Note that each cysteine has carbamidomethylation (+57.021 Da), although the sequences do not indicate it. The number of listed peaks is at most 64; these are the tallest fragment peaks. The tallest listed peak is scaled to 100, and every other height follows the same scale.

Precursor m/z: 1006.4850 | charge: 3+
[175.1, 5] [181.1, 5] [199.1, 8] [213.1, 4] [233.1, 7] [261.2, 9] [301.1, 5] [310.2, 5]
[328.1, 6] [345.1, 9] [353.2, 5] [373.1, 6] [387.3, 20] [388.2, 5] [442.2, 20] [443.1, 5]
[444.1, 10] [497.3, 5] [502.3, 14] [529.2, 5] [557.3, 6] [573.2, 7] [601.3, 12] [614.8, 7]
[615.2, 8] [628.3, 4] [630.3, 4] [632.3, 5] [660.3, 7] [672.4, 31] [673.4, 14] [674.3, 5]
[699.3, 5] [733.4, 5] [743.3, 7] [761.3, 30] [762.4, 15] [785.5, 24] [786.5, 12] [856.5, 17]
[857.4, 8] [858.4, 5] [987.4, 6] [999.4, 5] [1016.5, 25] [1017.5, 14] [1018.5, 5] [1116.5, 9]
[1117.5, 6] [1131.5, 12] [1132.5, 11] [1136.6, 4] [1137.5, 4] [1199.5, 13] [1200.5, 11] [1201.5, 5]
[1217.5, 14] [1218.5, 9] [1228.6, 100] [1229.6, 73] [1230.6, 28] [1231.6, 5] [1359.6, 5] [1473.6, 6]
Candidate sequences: {"IFVYHTPEETPTENMPDCAIAVDVLR": "99%"}
Mods: only the fixed ones; Theoretical neutral mass: 3016.4310 Da; Mass error: +0.7 ppm; Share of listed intensity explained: 74%; Bond coverage: 18 of 25; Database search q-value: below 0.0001; Observed mass: 3016.433 Da; Stretches of unproven order: I1-F2, V3-H5, P7-E8, P11-E13, V24-L25
Ion assignments:
y1 175.1
y3 387.3
y4 502.3
y5 601.3
y5^2 301.1
y6 672.4
y7 785.5
y8 856.5
y9 1016.5
y10 1131.5
y11 1228.6
y11^2 614.8
y12 1359.6
y13 1473.6
b2 261.2
b5 660.3
b6 761.3
b8 987.4
b9 1116.5
b10 1217.5
y9-NH3 999.4
b6-H2O 743.3
b10-H2O 1199.5
a2 233.1
a5 632.3
a6 733.4
y3 iso1 388.2
y6 iso1 673.4
b6 iso1 762.4
y7 iso1 786.5
y8 iso1 857.4
y9 iso1 1017.5
b9 iso1 1117.5
b10-H2O iso1 1200.5
b10 iso1 1218.5
y11 iso1 1229.6

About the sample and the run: The sample originates from Trichodesmium erythraeum IMS101. Sample details: strain: IMS101. Proteolysis was carried out with trypsin. Data were collected on Orbitrap Fusion. Fragment masses are of low resolution, good to about 0.5 m/z.